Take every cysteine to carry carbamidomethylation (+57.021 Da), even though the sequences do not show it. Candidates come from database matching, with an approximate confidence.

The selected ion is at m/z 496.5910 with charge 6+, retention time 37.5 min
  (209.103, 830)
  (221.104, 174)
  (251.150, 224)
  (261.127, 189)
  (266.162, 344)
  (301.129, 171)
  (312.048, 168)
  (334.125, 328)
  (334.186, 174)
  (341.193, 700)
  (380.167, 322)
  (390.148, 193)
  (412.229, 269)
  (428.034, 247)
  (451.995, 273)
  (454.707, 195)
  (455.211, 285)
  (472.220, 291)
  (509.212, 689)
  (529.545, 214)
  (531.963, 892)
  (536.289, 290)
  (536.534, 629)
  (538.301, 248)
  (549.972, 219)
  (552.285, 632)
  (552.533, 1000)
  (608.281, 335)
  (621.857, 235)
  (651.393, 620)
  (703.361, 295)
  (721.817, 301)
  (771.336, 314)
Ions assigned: y3 at 341.19, b4 at 380.17, y4 at 412.23, b8²⁺ at 454.71, b5 at 509.21, b6 at 608.28, b12²⁺ at 721.82, b7 at 771.34
Hits:
  HGGQEVYHIHM(+15.99)HLLGGRPLGPM(+15.99)LAHKG (90%)
Modifications: oxidation on M11 and oxidation on M22
Elemental formula: C131H204N42O34S2
Theoretical neutral mass: 2973.4967 Da
Bond coverage: 8 of 26
Organism: Klebsiella pneumoniae
Neutral mass: 2973.502 Da
Residues whose order the peaks leave open: H1-Q4, I9-H12, L13-L23, H25-G27

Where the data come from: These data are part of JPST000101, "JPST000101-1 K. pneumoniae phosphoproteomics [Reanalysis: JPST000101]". Species of origin: Klebsiella pneumoniae. Conditions of this sample: extract: phosphopeptide enrichment. Cleavage enzyme: trypsin. Acquisition instrument: TripleTOF 5600.